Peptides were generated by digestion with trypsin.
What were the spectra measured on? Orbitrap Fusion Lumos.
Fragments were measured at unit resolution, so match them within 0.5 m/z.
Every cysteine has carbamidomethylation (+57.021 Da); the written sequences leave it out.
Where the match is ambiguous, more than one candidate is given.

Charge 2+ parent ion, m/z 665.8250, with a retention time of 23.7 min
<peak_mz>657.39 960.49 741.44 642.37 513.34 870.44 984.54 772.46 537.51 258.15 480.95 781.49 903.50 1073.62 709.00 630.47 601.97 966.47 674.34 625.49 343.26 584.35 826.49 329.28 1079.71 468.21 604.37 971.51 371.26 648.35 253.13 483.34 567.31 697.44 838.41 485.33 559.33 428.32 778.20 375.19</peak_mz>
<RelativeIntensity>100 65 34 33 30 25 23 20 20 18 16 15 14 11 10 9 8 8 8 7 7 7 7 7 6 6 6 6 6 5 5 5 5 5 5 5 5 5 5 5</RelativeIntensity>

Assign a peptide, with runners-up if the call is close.
AGEIGMDPGKAER, probability 99%

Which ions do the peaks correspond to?
375.19 -> y3 | 657.39 -> y6 | 329.28 -> y6++ | 772.46 -> y7 | 903.50 -> y8 | 960.49 -> y9 | 480.95 -> y9++ | 1073.62 -> y10 | 537.51 -> y10++ | 601.97 -> y11++ | 630.47 -> y12++ | 258.15 -> b3 | 371.26 -> b4 | 428.32 -> b5 | 559.33 -> b6 | 674.34 -> b7 | 485.33 -> y4-H2O | 343.26 -> a4